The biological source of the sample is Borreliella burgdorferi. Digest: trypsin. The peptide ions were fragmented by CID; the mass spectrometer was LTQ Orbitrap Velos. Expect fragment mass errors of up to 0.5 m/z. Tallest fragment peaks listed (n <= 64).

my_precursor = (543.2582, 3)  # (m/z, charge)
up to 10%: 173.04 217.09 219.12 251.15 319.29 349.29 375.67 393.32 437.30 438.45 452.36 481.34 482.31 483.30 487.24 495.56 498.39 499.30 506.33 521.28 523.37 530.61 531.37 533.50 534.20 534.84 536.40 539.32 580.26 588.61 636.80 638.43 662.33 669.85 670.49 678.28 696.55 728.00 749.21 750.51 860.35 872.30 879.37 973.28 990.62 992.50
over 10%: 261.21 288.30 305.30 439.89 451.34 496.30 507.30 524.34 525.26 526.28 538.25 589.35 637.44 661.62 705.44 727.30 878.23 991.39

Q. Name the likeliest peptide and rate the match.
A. SMASDADAELVSYIR 0.99

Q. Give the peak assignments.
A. {"b2": 219.12, "y2": 288.30, "y5++": 319.29, "b9++": 439.89, "y3": 451.34, "y3 isotope": 452.36, "b10++": 496.30, "y4-NH3": 521.28, "y9-H2O++": 524.34, "y9++": 533.50, "y4": 538.25, "y4 isotope": 539.32, "b12++": 589.35, "y5": 637.44, "y5 isotope": 638.43, "y12++": 669.85, "b7": 678.28, "y13-H2O++": 696.55, "y13++": 705.44, "b14++": 727.30, "b8": 749.21, "y6": 750.51, "b9": 878.23, "b10-H2O": 973.28, "b10": 991.39, "b10 isotope": 992.50}

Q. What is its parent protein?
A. Probable M18 family aminopeptidase 1 (apeA, P0C925), residues 372 to 386.

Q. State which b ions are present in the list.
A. b2, b7, b8, b9, b10, b12 and b14.

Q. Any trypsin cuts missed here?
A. Missed sites: 0.

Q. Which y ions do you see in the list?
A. y2, y3, y4, y5, y6, y9, y12 and y13.